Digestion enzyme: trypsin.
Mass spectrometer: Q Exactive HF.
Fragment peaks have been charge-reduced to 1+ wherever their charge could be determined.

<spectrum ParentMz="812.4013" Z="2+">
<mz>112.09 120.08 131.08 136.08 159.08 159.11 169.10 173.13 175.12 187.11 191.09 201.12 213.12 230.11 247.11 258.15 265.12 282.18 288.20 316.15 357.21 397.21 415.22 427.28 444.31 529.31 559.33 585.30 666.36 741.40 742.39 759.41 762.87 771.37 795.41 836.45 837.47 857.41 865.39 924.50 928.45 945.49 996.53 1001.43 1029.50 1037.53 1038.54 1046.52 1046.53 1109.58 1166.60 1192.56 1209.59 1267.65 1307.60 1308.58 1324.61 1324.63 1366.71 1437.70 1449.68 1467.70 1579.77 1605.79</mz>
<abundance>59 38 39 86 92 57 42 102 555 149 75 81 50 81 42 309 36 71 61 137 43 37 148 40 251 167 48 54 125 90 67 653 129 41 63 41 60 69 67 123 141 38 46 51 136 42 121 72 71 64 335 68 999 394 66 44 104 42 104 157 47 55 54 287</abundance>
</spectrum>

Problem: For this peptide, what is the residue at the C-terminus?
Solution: The residue is arginine (R).

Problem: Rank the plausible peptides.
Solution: VSIDYTADAEDLRR
Confidence in the match: very strong, 99%

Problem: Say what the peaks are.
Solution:
112.09  Imm-R-NH3
136.08  Imm-Y
159.11  a2
169.10  b2-H2O
173.13  internal SI-CO
175.12  y1
187.11  b2
201.12  internal SI
247.11  internal YT-H2O
265.12  internal YT
282.18  b3-H2O
316.15  internal SID
397.21  b4-H2O
415.22  b4
427.28  y3-NH3
444.31  y3
559.33  y4
741.40  y6-H2O
742.39  y6-NH3
759.41  y6
762.87  y13^2
857.41  y7-NH3
865.39  b8
928.45  y8-NH3
1029.50  y9-NH3
1046.52  y9
1192.56  y10-NH3
1209.59  y10
1307.60  y11-NH3
1324.61  y11
1437.70  y12
1449.68  b13

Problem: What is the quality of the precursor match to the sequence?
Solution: Error -1.2 ppm vs. calculated m/z 812.4023.